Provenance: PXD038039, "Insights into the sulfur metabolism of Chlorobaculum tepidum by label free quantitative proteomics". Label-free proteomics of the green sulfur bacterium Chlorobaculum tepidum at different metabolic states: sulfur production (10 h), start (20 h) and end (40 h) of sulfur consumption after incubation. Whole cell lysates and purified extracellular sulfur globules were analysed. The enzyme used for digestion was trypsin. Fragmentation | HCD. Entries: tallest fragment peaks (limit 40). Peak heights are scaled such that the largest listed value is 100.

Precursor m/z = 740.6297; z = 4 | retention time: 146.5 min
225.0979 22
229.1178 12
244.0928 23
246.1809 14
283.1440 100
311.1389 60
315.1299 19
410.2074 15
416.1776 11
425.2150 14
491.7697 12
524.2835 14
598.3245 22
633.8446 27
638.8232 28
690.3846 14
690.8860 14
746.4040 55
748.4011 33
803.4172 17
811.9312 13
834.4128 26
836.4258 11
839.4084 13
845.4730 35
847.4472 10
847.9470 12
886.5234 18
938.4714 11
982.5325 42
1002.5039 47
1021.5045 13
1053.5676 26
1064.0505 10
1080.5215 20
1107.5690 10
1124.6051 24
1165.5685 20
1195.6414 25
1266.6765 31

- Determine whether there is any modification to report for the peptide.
  The answer is no.

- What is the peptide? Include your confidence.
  {"YFVISHSPAYTAQDIAAAAHVSGNELVK": 0.99}

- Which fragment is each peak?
  225.10 is internal-SH | 229.12 is internal-DI | 244.09 is internal-QD | 246.18 is y2 | 283.14 is a2 | 311.14 is b2 | 315.13 is internal-AQD | 410.21 is b3 | 416.18 is internal-TAQD | 425.22 is internal-ISHS | 491.77 is y9++ | 598.32 is y12++ | 633.84 is y13++ | 690.38 is y14++ | 690.89 is y14++ isotope | 746.40 is y7 | 803.42 is y16-NH3++ | 811.93 is y16++ | 834.41 is b7 | 845.47 is y8 | 847.45 is y17++ | 847.95 is y17++ isotope | 938.47 is b27+++ | 982.53 is y9 | 1002.50 is b9 | 1053.57 is y10 | 1124.61 is y11 | 1165.57 is b10 | 1195.64 is y12 | 1266.68 is y13

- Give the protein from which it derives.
  YbaK/aminoacyl-tRNA synthetase-associated domain-containing protein (CT1883, Q8KBA6), residues 17 to 44.

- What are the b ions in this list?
  b2, b3, b7, b9, b10 and b27.